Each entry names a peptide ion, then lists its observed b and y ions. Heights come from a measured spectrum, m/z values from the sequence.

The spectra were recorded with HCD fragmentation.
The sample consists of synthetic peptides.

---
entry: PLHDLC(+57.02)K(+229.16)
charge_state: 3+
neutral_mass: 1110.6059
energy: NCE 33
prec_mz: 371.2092
ions:
- [174.605, 90, "b3²⁺"]
- [211.144, 20, "b2"]
- [232.119, 380, "b4²⁺"]
- [268.657, 70, "y2²⁺"]
- [288.661, 30, "b5²⁺"]
- [348.203, 170, "b3"]
- [376.276, 999, "y1"]
- [451.242, 130, "y5²⁺"]
- [463.230, 609, "b4"]
- [507.784, 40, "y6²⁺"]
- [536.306, 839, "y2"]
- [576.314, 50, "b5"]
- [649.390, 120, "y3"]
- [764.417, 170, "y4"]

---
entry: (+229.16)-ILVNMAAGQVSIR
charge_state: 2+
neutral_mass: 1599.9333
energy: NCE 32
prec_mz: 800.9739
ions:
- [175.119, 549, "y1"]
- [288.203, 60, "y2"]
- [343.254, 999, "b1"]
- [375.235, 80, "y3"]
- [456.338, 729, "b2"]
- [474.303, 40, "y4"]
- [555.407, 509, "b3"]
- [602.362, 30, "y5"]
- [659.383, 120, "y6"]
- [669.450, 270, "b4"]
- [730.421, 180, "y7"]
- [871.527, 260, "b6"]
- [932.498, 190, "y9"]
- [942.564, 170, "b7"]
- [999.586, 80, "b8"]
- [1046.541, 679, "y10"]
- [1127.644, 170, "b9"]
- [1145.609, 589, "y11"]
- [1226.713, 140, "b10"]
- [1258.694, 919, "y12"]
- [1313.745, 70, "b11"]
- [1426.829, 100, "b12"]

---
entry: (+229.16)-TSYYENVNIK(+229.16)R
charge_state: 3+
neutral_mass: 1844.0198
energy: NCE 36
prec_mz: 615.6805
ions:
- [175.119, 916, "y1"]
- [266.692, 69, "y2²⁺"]
- [323.234, 83, "y3²⁺"]
- [331.218, 333, "b1"]
- [380.256, 111, "y4²⁺"]
- [418.250, 319, "b2"]
- [429.790, 139, "y5²⁺"]
- [486.811, 999, "y6²⁺"]
- [532.377, 111, "y2"]
- [551.333, 125, "y7²⁺"]
- [581.313, 985, "b3"]
- [632.864, 278, "y8²⁺"]
- [645.461, 69, "y3"]
- [714.396, 347, "y9²⁺"]
- [744.377, 791, "b4"]
- [757.912, 874, "y10²⁺"]
- [759.504, 264, "y4"]
- [835.961, 805, "b10²⁺"]
- [873.419, 971, "b5"]
- [972.615, 194, "y6"]
- [987.462, 860, "b6"]
- [1086.531, 180, "b7"]
- [1101.658, 194, "y7"]
- [1200.573, 194, "b8"]
- [1264.721, 194, "y8"]
- [1313.657, 97, "b9"]
- [1427.784, 42, "y9"]

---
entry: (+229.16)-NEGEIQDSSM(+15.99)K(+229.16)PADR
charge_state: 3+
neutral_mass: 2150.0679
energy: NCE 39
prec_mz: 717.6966
ions:
- [175.119, 999, "y1"]
- [344.213, 190, "b1"]
- [408.250, 95, "y5²⁺"]
- [458.236, 380, "y4"]
- [473.256, 238, "b2"]
- [530.277, 95, "b3"]
- [568.800, 333, "y8²⁺"]
- [659.320, 666, "b4"]
- [772.404, 285, "b5"]
- [900.462, 95, "b6"]
- [988.985, 95, "b14²⁺"]
- [1015.489, 380, "b7"]

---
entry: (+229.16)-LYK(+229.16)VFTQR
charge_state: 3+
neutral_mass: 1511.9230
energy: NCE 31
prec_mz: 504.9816
ions:
- [175.119, 879, "y1"]
- [303.178, 40, "y2"]
- [343.254, 210, "b1"]
- [404.225, 50, "y3"]
- [432.291, 380, "b3²⁺"]
- [481.826, 649, "b4²⁺"]
- [504.314, 140, "y6²⁺"]
- [506.318, 999, "b2"]
- [551.294, 110, "y4"]
- [555.360, 829, "b5²⁺"]
- [585.845, 500, "y7²⁺"]
- [605.884, 549, "b6²⁺"]
- [650.362, 90, "y5"]
- [669.913, 749, "b7²⁺"]

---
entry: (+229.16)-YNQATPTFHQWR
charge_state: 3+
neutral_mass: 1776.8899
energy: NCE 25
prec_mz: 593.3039
ions:
- [175.119, 100, "y1"]
- [313.662, 70, "y4²⁺"]
- [361.198, 60, "y2"]
- [387.196, 90, "y5²⁺"]
- [393.234, 30, "b1"]
- [437.720, 30, "y6²⁺"]
- [486.246, 769, "y7²⁺"]
- [489.257, 110, "y3"]
- [507.276, 100, "b2"]
- [536.770, 100, "y8²⁺"]
- [626.316, 190, "y4"]
- [635.335, 420, "b3"]
- [645.327, 40, "b9²⁺"]
- [706.372, 460, "b4"]
- [709.357, 50, "b10²⁺"]
- [773.384, 160, "y5"]
- [802.396, 30, "b11²⁺"]
- [807.420, 519, "b5"]
- [874.432, 140, "y6"]
- [971.485, 999, "y7"]
- [1005.520, 30, "b7"]
- [1072.532, 120, "y8"]
- [1143.569, 20, "y9"]
- [1152.589, 30, "b8"]

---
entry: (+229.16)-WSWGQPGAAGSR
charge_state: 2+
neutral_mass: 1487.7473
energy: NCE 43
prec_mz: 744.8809
ions:
- [175.119, 869, "y1"]
- [308.164, 20, "y7²⁺"]
- [319.172, 190, "y3"]
- [390.210, 250, "y4"]
- [416.250, 999, "b1"]
- [461.247, 130, "y5"]
- [503.282, 769, "b2"]
- [518.268, 120, "y6"]
- [615.321, 749, "y7"]
- [689.361, 270, "b3"]
- [743.379, 50, "y8"]
- [746.382, 340, "b4"]
- [800.401, 260, "y9"]
- [874.441, 350, "b5"]
- [986.480, 120, "y10"]
- [1028.515, 50, "b7"]
- [1073.512, 220, "y11"]

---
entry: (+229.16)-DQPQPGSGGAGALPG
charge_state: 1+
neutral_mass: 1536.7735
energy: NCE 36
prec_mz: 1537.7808
ions:
- [173.092, 50, "y2"]
- [345.197, 819, "b1"]
- [473.256, 999, "b2"]
- [570.308, 350, "b3"]
- [698.367, 999, "b4"]
- [795.420, 30, "b5"]
- [840.421, 60, "y11"]
- [852.441, 100, "b6"]
- [939.473, 120, "b7"]
- [996.495, 70, "b8"]
- [1053.516, 100, "b9"]
- [1124.553, 70, "b10"]
- [1181.575, 190, "b11"]
- [1252.612, 170, "b12"]
- [1365.696, 50, "b13"]

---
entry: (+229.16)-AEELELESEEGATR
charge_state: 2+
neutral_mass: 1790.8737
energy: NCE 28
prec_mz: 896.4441
ions:
- [175.119, 599, "y1"]
- [276.167, 70, "y2"]
- [301.207, 549, "b1"]
- [347.204, 60, "y3"]
- [404.225, 999, "y4"]
- [430.250, 619, "b2"]
- [533.268, 500, "y5"]
- [559.292, 729, "b3"]
- [662.310, 60, "y6"]
- [672.377, 400, "b4"]
- [749.342, 699, "y7"]
- [801.419, 839, "b5"]
- [878.385, 310, "y8"]
- [914.503, 470, "b6"]
- [991.469, 430, "y9"]
- [1043.546, 500, "b7"]
- [1120.512, 240, "y10"]
- [1130.578, 100, "b8"]
- [1233.596, 210, "y11"]
- [1259.620, 160, "b9"]
- [1362.638, 150, "y12"]
- [1388.663, 200, "b10"]
- [1445.684, 50, "b11"]
- [1491.681, 100, "y13"]
- [1516.722, 40, "b12"]
- [1617.769, 60, "b13"]

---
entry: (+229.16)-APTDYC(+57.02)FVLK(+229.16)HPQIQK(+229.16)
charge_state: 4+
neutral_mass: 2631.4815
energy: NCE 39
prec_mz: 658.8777
ions:
- [252.671, 30, "y2²⁺"]
- [301.207, 649, "b1"]
- [309.213, 10, "y3²⁺"]
- [373.242, 40, "y4²⁺"]
- [376.276, 629, "y1"]
- [398.260, 20, "b2"]
- [421.768, 709, "y5²⁺"]
- [446.287, 20, "y7³⁺"]
- [483.982, 40, "y8³⁺"]
- [490.298, 80, "y6²⁺"]
- [499.308, 60, "b3"]
- [504.334, 759, "y2"]
- [517.005, 30, "y9³⁺"]
- [566.027, 30, "y10³⁺"]
- [597.660, 50, "b11³⁺"]
- [614.335, 999, "b4"]
- [617.418, 819, "y3"]
- [619.371, 40, "y11³⁺"]
- [630.011, 20, "b12³⁺"]
- [668.927, 180, "y7²⁺"]
- [672.697, 90, "b13³⁺"]
- [673.725, 80, "y12³⁺"]
- [725.469, 220, "y8²⁺"]
- [745.477, 170, "y4"]
- [775.003, 120, "y9²⁺"]
- [777.398, 280, "b5"]
- [778.101, 90, "y15³⁺"]
- [827.457, 470, "b10²⁺"]
- [842.530, 589, "y5"]
- [848.537, 80, "y10²⁺"]
- [895.987, 210, "b11²⁺"]
- [928.553, 40, "y11²⁺"]
- [937.429, 170, "b6"]
- [979.589, 60, "y6"]
- [1084.497, 100, "b7"]
- [1183.566, 70, "b8"]
- [1296.650, 30, "b9"]

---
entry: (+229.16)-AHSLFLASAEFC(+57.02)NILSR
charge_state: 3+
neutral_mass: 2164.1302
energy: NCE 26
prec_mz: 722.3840
ions:
- [175.119, 60, "y1"]
- [262.151, 220, "y2"]
- [263.153, 60, "b3²⁺"]
- [319.695, 230, "b4²⁺"]
- [375.235, 160, "y3"]
- [381.700, 20, "y6²⁺"]
- [393.229, 999, "b5²⁺"]
- [438.266, 30, "b2"]
- [449.771, 799, "b6²⁺"]
- [455.234, 70, "y7²⁺"]
- [485.290, 649, "b7²⁺"]
- [488.319, 40, "y4"]
- [525.298, 50, "b3"]
- [528.806, 250, "b8²⁺"]
- [564.324, 60, "b9²⁺"]
- [598.790, 20, "y10²⁺"]
- [602.362, 150, "y5"]
- [628.845, 360, "b10²⁺"]
- [634.309, 20, "y11²⁺"]
- [638.382, 180, "b4"]
- [702.380, 70, "b11²⁺"]
- [762.393, 350, "y6"]
- [764.385, 30, "y13²⁺"]
- [782.395, 30, "b12²⁺"]
- [785.451, 250, "b5"]
- [839.416, 90, "b13²⁺"]
- [895.958, 130, "b14²⁺"]
- [898.535, 140, "b6"]
- [909.461, 470, "y7"]
- [952.501, 30, "b15²⁺"]
- [969.572, 130, "b7"]
- [1038.504, 480, "y8"]
- [1056.604, 40, "b8"]
- [1109.541, 240, "y9"]
- [1127.641, 20, "b9"]
- [1196.573, 420, "y10"]
- [1256.684, 40, "b10"]
- [1267.610, 260, "y11"]
- [1380.694, 40, "y12"]
- [1403.752, 10, "b11"]
- [1527.762, 10, "y13"]

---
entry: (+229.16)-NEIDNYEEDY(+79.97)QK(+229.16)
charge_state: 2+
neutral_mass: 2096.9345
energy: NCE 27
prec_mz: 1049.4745
ions:
- [344.213, 210, "b1"]
- [376.276, 380, "y1"]
- [473.256, 350, "b2"]
- [504.334, 90, "y2"]
- [586.340, 260, "b3"]
- [701.367, 999, "b4"]
- [747.364, 539, "y3"]
- [815.410, 190, "b5"]
- [862.391, 110, "y4"]
- [978.473, 270, "b6"]
- [1107.516, 200, "b7"]
- [1120.476, 100, "y6"]
- [1236.558, 90, "b8"]
- [1283.539, 170, "y7"]
- [1351.585, 360, "b9"]
- [1397.582, 539, "y8"]
- [1512.609, 200, "y9"]
- [1625.693, 90, "y10"]

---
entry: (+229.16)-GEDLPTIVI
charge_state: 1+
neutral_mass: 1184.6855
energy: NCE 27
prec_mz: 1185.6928
ions:
- [287.192, 20, "b1"]
- [416.234, 70, "b2"]
- [531.261, 779, "b3"]
- [542.355, 80, "y5"]
- [644.345, 999, "b4"]
- [655.439, 50, "y6"]
- [741.398, 80, "b5"]
- [842.446, 260, "b6"]
- [955.530, 769, "b7"]
- [1054.598, 769, "b8"]

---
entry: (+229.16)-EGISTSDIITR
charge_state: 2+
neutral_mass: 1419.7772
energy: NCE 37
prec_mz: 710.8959
ions:
- [175.119, 220, "y1"]
- [276.167, 50, "y2"]
- [359.213, 140, "b1"]
- [389.251, 40, "y3"]
- [416.234, 110, "b2"]
- [502.335, 569, "y4"]
- [529.318, 170, "b3"]
- [616.350, 100, "b4"]
- [617.362, 40, "y5"]
- [704.394, 40, "y6"]
- [717.398, 60, "b5"]
- [804.430, 50, "b6"]
- [805.441, 60, "y7"]
- [892.473, 160, "y8"]
- [919.457, 999, "b7"]
- [1005.557, 50, "y9"]
- [1032.541, 260, "b8"]
- [1062.579, 280, "y10"]
- [1145.625, 80, "b9"]